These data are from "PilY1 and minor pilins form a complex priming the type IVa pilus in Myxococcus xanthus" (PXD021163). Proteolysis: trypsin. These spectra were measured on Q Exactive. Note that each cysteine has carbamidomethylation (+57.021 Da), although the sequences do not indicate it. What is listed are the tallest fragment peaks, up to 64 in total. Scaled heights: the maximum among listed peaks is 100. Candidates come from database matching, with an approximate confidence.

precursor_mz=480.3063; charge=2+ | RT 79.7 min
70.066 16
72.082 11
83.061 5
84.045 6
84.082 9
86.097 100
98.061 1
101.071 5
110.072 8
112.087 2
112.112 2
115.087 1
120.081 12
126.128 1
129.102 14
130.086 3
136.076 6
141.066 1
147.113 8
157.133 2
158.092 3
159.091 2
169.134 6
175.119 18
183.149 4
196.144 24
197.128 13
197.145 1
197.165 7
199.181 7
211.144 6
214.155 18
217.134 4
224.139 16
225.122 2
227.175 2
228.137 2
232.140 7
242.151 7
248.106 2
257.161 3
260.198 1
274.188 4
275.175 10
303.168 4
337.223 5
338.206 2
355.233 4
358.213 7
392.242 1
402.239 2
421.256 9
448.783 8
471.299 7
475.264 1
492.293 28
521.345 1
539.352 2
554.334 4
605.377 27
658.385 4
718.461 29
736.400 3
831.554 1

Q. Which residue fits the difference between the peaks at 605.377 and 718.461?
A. Observed difference: 113.084. Matching residue: leucine or isoleucine (L/I). Residue mass: 113.084.

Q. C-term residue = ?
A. That is arginine (R).

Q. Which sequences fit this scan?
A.
#1 QLLLAFVR (0.99)

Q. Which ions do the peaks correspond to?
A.
mz,ion
86.097,imm(L/I)
718.461,y6
492.293,y4
605.377,y5
175.119,y1
214.155,a2
224.139,b2-18
120.081,imm(F)
72.082,imm(V)
421.256,y3
199.181,int(LL-28)
242.151,b2
471.299,prec-18^2
84.045,imm(Q-17)
337.223,b3-18
101.071,a1
274.188,y2
355.233,b3
158.092,y1-17
257.161,y2-17
227.175,int(LL)
225.122,b2-17
539.352,b5
112.087,imm(R-17)
338.206,b3-17
521.345,b5-18
475.264,y4-17

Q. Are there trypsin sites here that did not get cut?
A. No site was missed.

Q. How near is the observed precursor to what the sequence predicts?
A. Since the calculated m/z is 480.3055, the error works out to +1.7 ppm.

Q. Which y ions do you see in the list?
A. y1, y2, y3, y4, y5 and y6.